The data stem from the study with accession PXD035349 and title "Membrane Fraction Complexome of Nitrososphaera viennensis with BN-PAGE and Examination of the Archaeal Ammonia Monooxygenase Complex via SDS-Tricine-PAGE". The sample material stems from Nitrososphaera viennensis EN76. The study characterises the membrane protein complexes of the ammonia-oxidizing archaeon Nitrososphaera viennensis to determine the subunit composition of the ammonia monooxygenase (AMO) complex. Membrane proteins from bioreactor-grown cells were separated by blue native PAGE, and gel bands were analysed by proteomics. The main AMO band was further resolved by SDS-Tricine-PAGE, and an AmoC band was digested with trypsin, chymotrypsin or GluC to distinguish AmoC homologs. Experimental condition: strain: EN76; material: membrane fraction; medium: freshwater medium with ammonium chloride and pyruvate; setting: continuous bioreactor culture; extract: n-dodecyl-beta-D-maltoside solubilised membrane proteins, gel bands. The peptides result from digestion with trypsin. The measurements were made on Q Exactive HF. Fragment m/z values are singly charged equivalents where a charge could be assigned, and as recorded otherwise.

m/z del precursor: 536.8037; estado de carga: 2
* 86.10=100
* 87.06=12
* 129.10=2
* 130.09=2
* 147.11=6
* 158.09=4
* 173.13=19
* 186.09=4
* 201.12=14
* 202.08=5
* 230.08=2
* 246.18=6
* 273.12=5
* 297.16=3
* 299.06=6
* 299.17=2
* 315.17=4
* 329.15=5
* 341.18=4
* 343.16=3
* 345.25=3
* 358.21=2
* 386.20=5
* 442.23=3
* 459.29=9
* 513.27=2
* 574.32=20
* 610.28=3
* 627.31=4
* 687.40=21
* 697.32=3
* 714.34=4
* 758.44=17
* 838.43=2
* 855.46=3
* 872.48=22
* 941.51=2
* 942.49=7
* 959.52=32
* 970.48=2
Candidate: ISNAIDNVVK
Posterior probability: 0.99
Formula: C46H81N13O16
Monoisotopic mass: 1071.5924 Da
Precursor error: +0.4 ppm
Backbone bonds with an ion: 9 of 9
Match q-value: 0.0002
Source protein: DUF432 domain-containing protein (NVIE_000120, A0A060HBN5)
Taxon: Nitrososphaera viennensis
Measured neutral mass: 1071.593 Da
Explained peaks:
y(1): 147.11
y(2): 246.18
y(3): 345.25
y(4): 459.29
y(5): 574.32
y(6): 687.40
y(7): 758.44
y(8): 872.48
y(9): 959.52
b(2): 201.12
b(3): 315.17
b(4): 386.20
y(1)-H2O: 129.10
y(1)-NH3: 130.09
y(8)-NH3: 855.46
y(9)-H2O: 941.51
y(9)-NH3: 942.49
b(3)-H2O: 297.16
a(2): 173.13
a(4): 358.21
int NA-CO: 158.09
int NA: 186.09
int SN: 202.08
int DN: 230.08
int SNA: 273.12
int NAI: 299.17
int DNV: 329.15
int IDN: 343.16
int IDNV: 442.23
imm L/I: 86.10
imm N: 87.06